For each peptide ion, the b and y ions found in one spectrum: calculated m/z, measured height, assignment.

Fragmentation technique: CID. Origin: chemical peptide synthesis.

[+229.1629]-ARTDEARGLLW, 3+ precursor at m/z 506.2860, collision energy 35
337.195	100 (b4(2+))
844.468	27 (y7)
656.880	15 (b10(2+))
401.716	14 (b5(2+))
600.338	11 (b9(2+))
715.425	11 (y6)
301.207	10 (b1)
205.097	9 (y1)
229.158	5 (b2(2+))
318.181	5 (y2)
279.682	4 (b3(2+))
457.308	3 (b2)
437.235	2 (b6(2+))
515.286	2 (b7(2+))
543.796	2 (b8(2+))
644.388	2 (y5)
673.383	2 (b4)
422.737	1 (y7(2+))
608.825	1 (y10(2+))
959.495	1 (y8)
1060.542	1 (y9)

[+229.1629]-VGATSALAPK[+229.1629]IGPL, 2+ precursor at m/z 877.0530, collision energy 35
853.571	100 (y6)
734.469	83 (b11(2+))
677.927	77 (b10(2+))
900.535	67 (b8)
829.498	57 (b7)
762.979	49 (b12(2+))
716.414	34 (b6)
924.608	32 (y7)
1037.692	19 (y8)
1424.867	14 (y13)
645.377	13 (b5)
1195.761	13 (y10)
558.345	11 (b4)
386.260	10 (b2)
457.297	10 (b3)
1108.729	9 (y9)
1296.809	9 (y11)
684.427	8 (y12(2+))
329.239	7 (b1)
756.518	7 (y5)
811.506	5 (b13(2+))
1524.951	5 (b12)
712.937	4 (y13(2+))
554.868	3 (y9(2+))
598.384	3 (y10(2+))
648.908	3 (y11(2+))
1367.846	3 (y12)
1354.846	2 (b10)
399.260	1 (y4)
1467.930	1 (b11)

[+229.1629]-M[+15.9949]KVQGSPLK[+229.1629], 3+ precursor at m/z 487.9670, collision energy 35
438.744	100 (b6(2+))
586.413	86 (y3)
429.766	62 (y6(2+))
293.710	59 (y3(2+))
366.717	33 (b4(2+))
376.276	29 (y1)
302.688	21 (b3(2+))
730.466	21 (y5)
505.301	18 (b2)
604.369	17 (b3)
876.481	17 (b6)
395.228	11 (b5(2+))
337.226	10 (y4(2+))
377.206	9 (b1)
673.445	9 (y4)
543.348	8 (y8(2+))
732.428	6 (b4)
858.525	5 (y6)
365.737	3 (y5(2+))
789.449	3 (b5)

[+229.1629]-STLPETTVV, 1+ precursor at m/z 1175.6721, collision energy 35
1058.593	100 (b8)
531.334	81 (b3)
959.525	74 (b7)
757.429	43 (b5)
858.477	38 (b6)
418.250	20 (b2)
645.345	10 (y6)
758.429	4 (y7)
628.387	3 (b4)
859.477	1 (y8)

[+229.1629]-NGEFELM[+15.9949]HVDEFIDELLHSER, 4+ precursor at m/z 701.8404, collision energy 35
528.253	100 (y4)
1025.967	100 (b15(2+))
961.446	66 (b14(2+))
641.337	62 (y5)
806.388	52 (b5)
651.821	41 (b9(2+))
1082.509	41 (b16(2+))
391.194	38 (y3)
666.991	38 (y16(3+))
751.860	34 (y12(2+))
773.856	34 (b11(2+))
847.390	34 (b12(2+))
802.042	31 (y19(3+))
869.923	31 (y14(2+))
530.277	24 (b3)
677.346	24 (b4)
805.389	24 (b18(3+))
442.235	21 (y7(2+))
629.825	21 (y10(2+))
801.394	21 (y13(2+))
883.463	21 (y7)
998.490	21 (y8)
264.630	17 (y4(2+))
602.287	17 (b8(2+))
754.421	17 (y6)
903.932	17 (b13(2+))
919.472	17 (b6)
943.441	17 (y15(2+))
1066.508	17 (b7)
709.335	14 (b10(2+))
877.414	14 (b20(3+))
1139.051	14 (b17(2+))
821.049	10 (y20(3+))
999.983	10 (y16(2+))
321.172	7 (y5(2+))
377.714	7 (y6(2+))
499.749	7 (y8(2+))
556.291	7 (y9(2+))
629.297	7 (y15(3+))
834.400	7 (b19(3+))
304.162	3 (y2)

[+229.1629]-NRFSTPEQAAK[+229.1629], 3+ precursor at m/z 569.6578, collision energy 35
775.451	100 (y5)
531.282	69 (b7(2+))
595.312	55 (b8(2+))
518.350	53 (y3)
447.313	50 (y2)
646.409	32 (y4)
376.276	30 (y1)
630.830	28 (b9(2+))
666.349	16 (b10(2+))
647.383	12 (b3)
872.504	12 (y6)
436.756	9 (y6(2+))
418.235	8 (b5(2+))
835.462	7 (b5)
1061.558	7 (b7)
367.711	5 (b4(2+))
530.795	5 (y8(2+))
250.661	4 (b2(2+))
466.761	3 (b6(2+))
487.279	3 (y7(2+))
500.314	3 (b2)
682.380	3 (y10(2+))
324.195	2 (b3(2+))
344.213	2 (b1)
734.415	2 (b4)
973.552	2 (y7)
224.160	1 (y2(2+))
1189.616	1 (b8)
1207.652	1 (y9)
1331.691	1 (b10)

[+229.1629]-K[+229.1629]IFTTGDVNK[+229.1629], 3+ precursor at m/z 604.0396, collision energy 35
589.387	100 (y3)
611.366	95 (b7(2+))
612.345	81 (y9(2+))
490.319	44 (y2)
525.342	38 (b5(2+))
424.294	32 (b3(2+))
474.818	31 (b4(2+))
660.900	31 (b8(2+))
761.435	30 (y5)
717.922	29 (b9(2+))
862.483	21 (y6)
350.760	20 (b2(2+))
553.852	19 (b6(2+))
376.276	18 (y1)
294.218	16 (b1(2+))
963.531	16 (y7)
704.414	15 (y4)
587.428	9 (b1)
1110.599	8 (y8)
700.512	5 (b2)
847.581	5 (b3)
1221.724	5 (b7)
1223.683	5 (y9)
431.745	4 (y6(2+))
948.628	4 (b4)
1049.676	2 (b5)
1320.793	2 (b8)

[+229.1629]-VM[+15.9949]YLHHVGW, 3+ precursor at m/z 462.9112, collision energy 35
591.818	100 (b8(2+))
513.773	61 (b6(2+))
635.305	35 (y5)
639.337	27 (b3)
205.097	25 (y1)
563.307	23 (b7(2+))
262.119	22 (y2)
445.244	19 (b5(2+))
476.274	14 (b2)
889.480	9 (b5)
498.246	7 (y4)
361.187	6 (y3)
329.239	4 (b1)
318.156	3 (y5(2+))
748.389	3 (y6)
752.421	3 (b4)
911.452	1 (y7)

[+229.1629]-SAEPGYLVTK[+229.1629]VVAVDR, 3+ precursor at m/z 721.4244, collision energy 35
994.577	100 (b15(2+))
823.496	74 (y13(2+))
517.282	31 (b3)
852.011	24 (b12(2+))
888.017	21 (y14(2+))
752.942	17 (b10(2+))
802.477	15 (b11(2+))
834.419	15 (b6)
923.535	11 (y15(2+))
937.064	10 (b14(2+))
559.320	9 (y5)
608.385	9 (y9(2+))
671.356	9 (b5)
947.504	8 (b7)
658.388	7 (y6)
1116.694	7 (y8)
388.239	6 (b2)
460.251	6 (y4)
558.851	6 (y8(2+))
664.927	5 (y10(2+))
230.629	4 (y4(2+))
317.202	4 (b1)
746.458	3 (y11(2+))
1015.646	3 (y7)
1046.572	3 (b8)
1215.762	3 (y9)
290.146	2 (y2)
389.214	2 (y3)
508.327	2 (y7(2+))
774.969	2 (y12(2+))
1328.846	2 (y10)
1491.910	2 (y11)
614.335	1 (b4)
1147.620	1 (b9)

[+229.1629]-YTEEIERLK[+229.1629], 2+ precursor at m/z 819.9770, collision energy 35
645.461	100 (y3)
994.493	79 (b6)
752.366	65 (b4)
1246.720	60 (y8)
623.324	54 (b3)
1016.630	53 (y6)
887.588	51 (y5)
376.276	36 (y1)
865.450	33 (b5)
393.234	28 (b1)
489.360	27 (y2)
1145.673	27 (y7)
1150.594	27 (b7)
575.801	25 (b7(2+))
774.503	22 (y4)
494.281	21 (b2)
508.819	20 (y6(2+))
1263.678	19 (b8)
632.343	9 (b8(2+))
444.297	4 (y5(2+))
573.340	3 (y7(2+))
387.755	1 (y4(2+))

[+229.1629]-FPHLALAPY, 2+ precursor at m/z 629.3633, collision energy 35
279.134	100 (y2)
979.593	62 (b7)
454.781	34 (b6(2+))
398.239	29 (b5(2+))
490.300	29 (b7(2+))
441.248	21 (y8(2+))
611.350	16 (b3)
350.171	15 (y3)
908.556	15 (b6)
362.721	12 (b4(2+))
795.471	8 (b5)
724.434	6 (b4)
377.239	3 (b1)
474.291	2 (b2)
534.292	1 (y5)
881.488	1 (y8)

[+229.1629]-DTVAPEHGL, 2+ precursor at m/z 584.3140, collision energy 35
490.256	100 (b7(2+))
616.350	86 (b4)
842.446	86 (b6)
518.767	72 (b8(2+))
552.278	31 (y5)
326.182	24 (y3)
545.313	18 (b3)
623.315	8 (y6)
345.197	7 (b1)
823.431	6 (y8)
713.403	5 (b5)
446.245	3 (b2)
455.225	1 (y4)
722.383	1 (y7)
979.505	1 (b7)

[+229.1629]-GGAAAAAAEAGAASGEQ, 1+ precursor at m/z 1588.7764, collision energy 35
899.478	100 (b9)
1442.707	90 (b16)
1098.574	85 (b12)
1169.611	70 (b13)
970.516	68 (b10)
1027.537	63 (b11)
699.399	62 (b7)
770.436	57 (b8)
628.362	55 (b6)
557.324	40 (b5)
1256.643	34 (b14)
486.287	18 (b4)
1313.665	10 (b15)
690.305	1 (y8)
890.385	1 (y10)
1103.496	1 (y13)

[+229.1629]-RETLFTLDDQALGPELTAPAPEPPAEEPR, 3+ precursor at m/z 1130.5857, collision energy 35
1101.086	100 (b18(2+))
1189.585	97 (y11)
1298.179	45 (b22(2+))
795.400	39 (y7)
1185.131	32 (b20(2+))
1015.044	30 (b16(2+))
1021.495	28 (y9)
660.854	27 (b9(2+))
603.340	23 (b8(2+))
958.502	22 (b15(2+))
1065.568	20 (b17(2+))
1260.622	18 (y12)
1361.670	18 (y13)
1559.793	15 (b27(2+))
816.943	14 (b12(2+))
1632.879	12 (b12)
760.401	11 (b11(2+))
845.454	10 (b13(2+))
1205.673	10 (b8)
1320.700	10 (b9)
1092.532	9 (y10)
1689.901	9 (b13)
1757.870	8 (y17)
1495.271	6 (b26(2+))
1519.795	6 (b11)
724.883	5 (b10(2+))
850.928	5 (y16(2+))
1090.646	5 (b7)
1474.754	5 (y14)
1700.849	5 (y16)
398.203	4 (y7(2+))
511.251	4 (y9(2+))
630.815	4 (y12(2+))
698.347	4 (y6)
876.514	4 (b5)
1149.613	4 (b19(2+))
595.296	3 (y11(2+))
879.439	3 (y17(2+))
1035.529	3 (y20(2+))
1448.758	3 (b10)
601.294	2 (y5)
729.446	2 (b4)
802.402	2 (y15(2+))
893.980	2 (b14(2+))
935.981	2 (y18(2+))
1257.622	2 (y24(2+))
1346.705	2 (b23(2+))
1430.750	2 (b25(2+))
401.214	1 (y3)
489.285	1 (b6(2+))
530.257	1 (y4)
545.827	1 (b7(2+))
737.880	1 (y14(2+))
977.562	1 (b6)
1233.657	1 (b21(2+))
1870.954	1 (y18)